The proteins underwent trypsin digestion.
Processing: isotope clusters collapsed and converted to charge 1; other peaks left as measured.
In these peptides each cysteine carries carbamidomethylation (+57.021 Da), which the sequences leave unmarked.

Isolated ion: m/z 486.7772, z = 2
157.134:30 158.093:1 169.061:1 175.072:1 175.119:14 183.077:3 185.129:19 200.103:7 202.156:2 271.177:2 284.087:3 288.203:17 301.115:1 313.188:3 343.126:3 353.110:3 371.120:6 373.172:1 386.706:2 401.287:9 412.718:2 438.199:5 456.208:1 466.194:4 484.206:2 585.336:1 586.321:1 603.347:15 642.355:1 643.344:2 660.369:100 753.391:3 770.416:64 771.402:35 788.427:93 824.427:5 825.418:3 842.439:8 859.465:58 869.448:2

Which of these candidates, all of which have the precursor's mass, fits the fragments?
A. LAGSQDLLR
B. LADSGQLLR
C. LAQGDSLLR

The peptide is LAQGDSLLR (C). Matched ions (b and y): 6 for A, 6 for B and 9 for C.

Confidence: 0.99
What each peak is: a2 = 157.134, y1-NH3 = 158.093, y1 = 175.119, b2 = 185.129, internal AQ = 200.103, y2-NH3 = 271.177, y2 = 288.203, internal QGD = 301.115, b3 = 313.188, internal GDSL = 373.172, y3 = 401.287, y5-H2O = 585.336, y5-NH3 = 586.321, y5 = 603.347, y6-H2O = 642.355, y6-NH3 = 643.344, y6 = 660.369, y7-H2O = 770.416, y7-NH3 = 771.402, y7 = 788.427, y8-NH3 = 842.439, y8 = 859.465